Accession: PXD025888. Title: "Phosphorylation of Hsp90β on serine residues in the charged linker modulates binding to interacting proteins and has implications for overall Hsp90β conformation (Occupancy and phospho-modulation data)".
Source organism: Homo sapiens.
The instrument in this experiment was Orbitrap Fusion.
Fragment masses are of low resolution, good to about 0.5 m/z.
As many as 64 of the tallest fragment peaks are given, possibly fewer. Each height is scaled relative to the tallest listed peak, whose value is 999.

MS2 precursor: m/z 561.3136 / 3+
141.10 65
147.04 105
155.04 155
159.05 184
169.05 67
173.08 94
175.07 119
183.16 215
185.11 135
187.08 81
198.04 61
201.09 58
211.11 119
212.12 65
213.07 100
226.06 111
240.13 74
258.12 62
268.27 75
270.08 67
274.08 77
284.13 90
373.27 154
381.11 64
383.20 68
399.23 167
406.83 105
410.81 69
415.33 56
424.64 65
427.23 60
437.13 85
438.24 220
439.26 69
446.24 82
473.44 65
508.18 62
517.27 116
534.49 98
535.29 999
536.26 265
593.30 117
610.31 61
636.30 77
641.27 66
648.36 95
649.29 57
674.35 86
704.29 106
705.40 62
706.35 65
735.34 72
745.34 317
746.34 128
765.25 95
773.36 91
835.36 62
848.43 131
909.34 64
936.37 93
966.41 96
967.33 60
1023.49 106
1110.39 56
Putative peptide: SSTK[+8.0142]PAAGGTAPLPPWK[+8.0142] - 0.99
Modified residues: a heavy SILAC label on K4 and a heavy SILAC label on K17 | Molecular formula: C64[13C]12H120N16[15N]4O22 | Theoretical neutral mass: 1680.9170 Da | Error: +1.2 ppm | Share of listed intensity explained: 50% | From protein: Zyxin (ZYX, Q15942) | Measured neutral mass: 1680.919 Da
Peak assignments: 147.04 = a2+, 155.04 = y1+, 159.05 = W immonium, 175.07 = b2+, 258.12 = b3-H2O+, 268.27 = y4++, 373.27 = y6++, 383.20 = b9++, 424.64 = b10-H2O++, 438.24 = y3+, 439.26 = y3+ iso1, 517.27 = y4-H2O+, 535.29 = y4+, 536.26 = y4+ iso1, 636.30 = y13++, 648.36 = y5+, 704.29 = y14++, 745.34 = y6+, 746.34 = y6+ iso1, 765.25 = b9+, 848.43 = b10-H2O+